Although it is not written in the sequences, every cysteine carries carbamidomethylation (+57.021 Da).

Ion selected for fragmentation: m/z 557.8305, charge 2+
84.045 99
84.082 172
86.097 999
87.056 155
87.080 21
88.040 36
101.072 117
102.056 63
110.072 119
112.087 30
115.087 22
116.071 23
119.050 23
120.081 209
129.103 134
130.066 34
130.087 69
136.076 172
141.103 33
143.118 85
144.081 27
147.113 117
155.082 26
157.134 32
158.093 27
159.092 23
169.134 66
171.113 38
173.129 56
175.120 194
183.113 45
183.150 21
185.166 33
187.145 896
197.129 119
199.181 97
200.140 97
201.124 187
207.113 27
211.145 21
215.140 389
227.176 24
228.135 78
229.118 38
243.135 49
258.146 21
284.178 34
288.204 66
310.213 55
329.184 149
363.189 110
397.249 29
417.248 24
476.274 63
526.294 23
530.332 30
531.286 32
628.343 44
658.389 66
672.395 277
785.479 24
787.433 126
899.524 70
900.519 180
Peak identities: y1 +R 175.120, y2 +L 288.204, y3 +E 417.248, y4 +I 530.332, y5 +Q 658.389, y6 +E 787.433, y7 +I 900.519, b2 +TL 215.140, y1-NH3 158.093, b2-H2O 197.129, b3-H2O 310.213, a2 187.145, LI-CO internal 199.181, LI internal 227.176, IE internal 243.135, E-H2O immonium 84.045, L/I immonium 86.097, Q immonium 101.072, E immonium 102.056, R-NH3 immonium 112.087
Match: TLIEQIELR
P(correct): 90%
Modifications: none
Theoretical neutral mass: 1113.6394 Da
Precursor error: +6.3 ppm
Cleavages seen: 7 of 8
From protein: Conserved oligomeric Golgi complex subunit 3 (COG3, Q96JB2)
Position in protein: 309-317
Neutral mass: 1113.646 Da
Residues the ladder does not order: T1-L2

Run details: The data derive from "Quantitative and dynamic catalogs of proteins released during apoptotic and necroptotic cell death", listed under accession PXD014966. The analysed material came from Homo sapiens. Experimental condition: time: 3 h; method: label-free. Proteins were subjected to digestion with trypsin. Fragmentation mode: HCD.